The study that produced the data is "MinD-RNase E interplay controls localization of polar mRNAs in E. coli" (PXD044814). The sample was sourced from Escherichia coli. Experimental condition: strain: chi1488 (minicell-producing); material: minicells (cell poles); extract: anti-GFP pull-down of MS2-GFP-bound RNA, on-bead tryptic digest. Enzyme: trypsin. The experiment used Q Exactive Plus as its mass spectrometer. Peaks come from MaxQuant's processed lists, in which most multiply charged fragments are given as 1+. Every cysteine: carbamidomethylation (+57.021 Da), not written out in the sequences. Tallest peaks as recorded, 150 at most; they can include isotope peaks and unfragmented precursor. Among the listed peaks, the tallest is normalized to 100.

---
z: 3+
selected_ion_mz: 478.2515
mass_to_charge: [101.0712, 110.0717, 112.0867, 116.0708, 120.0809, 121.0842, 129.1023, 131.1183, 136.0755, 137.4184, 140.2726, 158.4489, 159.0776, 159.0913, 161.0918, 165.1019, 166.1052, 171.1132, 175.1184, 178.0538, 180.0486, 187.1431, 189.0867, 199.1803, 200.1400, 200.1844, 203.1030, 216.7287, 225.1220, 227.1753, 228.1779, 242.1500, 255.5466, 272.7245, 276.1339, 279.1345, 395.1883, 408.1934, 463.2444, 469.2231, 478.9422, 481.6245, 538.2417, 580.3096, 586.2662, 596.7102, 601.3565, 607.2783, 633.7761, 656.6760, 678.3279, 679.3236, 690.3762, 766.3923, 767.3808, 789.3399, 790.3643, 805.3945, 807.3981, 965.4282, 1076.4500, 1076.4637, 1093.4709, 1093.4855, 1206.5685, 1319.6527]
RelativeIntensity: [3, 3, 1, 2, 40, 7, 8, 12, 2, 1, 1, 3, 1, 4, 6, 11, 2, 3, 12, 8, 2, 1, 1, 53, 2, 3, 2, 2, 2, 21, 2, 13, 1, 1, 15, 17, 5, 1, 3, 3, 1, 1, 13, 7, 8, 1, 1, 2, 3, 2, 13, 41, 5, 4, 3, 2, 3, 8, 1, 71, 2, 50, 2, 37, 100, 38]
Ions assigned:
| m/z | ion |
|---|---|
| 101.0712 | immonium Q |
| 112.0867 | immonium R-NH3 |
| 175.1184 | y1 |
| 199.1803 | a2 |
| 200.1844 | a2 iso1 |
| 227.1753 | b2 |
| 228.1779 | b2 iso1 |
| 242.1500 | internal LQ |
| 463.2444 | y3 |
| 538.2417 | y8-H2O 2+ |
| 690.3762 | y5 |
| 805.3945 | y6 |
| 965.4282 | y7 |
| 1076.4637 | y8-NH3 |
| 1093.4855 | y8 |
| 1206.5685 | y9 |
| 1319.6527 | y10 |
Best candidate: ILLQCDNLCKR
Confidence: secure, 99%
Next best: -
Modified residues: only the fixed ones | Precursor mass error: +0.0 ppm | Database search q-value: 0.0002 | Organism: Escherichia coli